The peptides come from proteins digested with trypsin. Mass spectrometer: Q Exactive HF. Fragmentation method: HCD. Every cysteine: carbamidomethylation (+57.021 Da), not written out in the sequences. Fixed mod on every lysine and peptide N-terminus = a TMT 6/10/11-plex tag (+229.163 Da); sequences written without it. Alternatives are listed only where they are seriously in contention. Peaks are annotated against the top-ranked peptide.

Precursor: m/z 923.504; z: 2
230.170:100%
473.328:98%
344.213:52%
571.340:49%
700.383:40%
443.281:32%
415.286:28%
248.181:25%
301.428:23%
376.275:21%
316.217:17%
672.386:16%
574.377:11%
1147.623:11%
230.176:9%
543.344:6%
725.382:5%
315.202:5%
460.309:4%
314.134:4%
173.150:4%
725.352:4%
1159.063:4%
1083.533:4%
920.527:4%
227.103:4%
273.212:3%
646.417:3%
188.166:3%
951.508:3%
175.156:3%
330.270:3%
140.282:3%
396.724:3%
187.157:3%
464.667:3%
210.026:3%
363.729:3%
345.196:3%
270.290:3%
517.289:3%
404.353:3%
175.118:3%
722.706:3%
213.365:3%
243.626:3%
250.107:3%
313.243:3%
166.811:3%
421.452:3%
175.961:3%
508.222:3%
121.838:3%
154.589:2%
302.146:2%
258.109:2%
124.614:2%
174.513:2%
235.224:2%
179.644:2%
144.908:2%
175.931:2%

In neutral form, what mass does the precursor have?
Neutral mass = 2 × (m/z − 1.00728) = 1844.993 Da.

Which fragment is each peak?
376.28 = y1, 473.33 = y2, 574.38 = y3, 920.53 = y7, 344.21 = b1, 443.28 = b2, 571.34 = b3, 700.38 = b4, 316.22 = a1, 415.29 = a2, 543.34 = a3, 672.39 = a4, 227.10 = EP internal, 258.11 = QE internal, 314.13 = PES internal, 230.17 = whole tag

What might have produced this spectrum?
1. NVQEPESSTATPK, probability 99%

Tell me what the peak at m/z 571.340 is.
m/z: 571.340 | Ion: b3 | Description: the first 3 residues (NVQ), charge 1+

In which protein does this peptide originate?
Kinesin-like protein KIF26B (Kif26b, Q7TNC6), residues 1404 to 1416.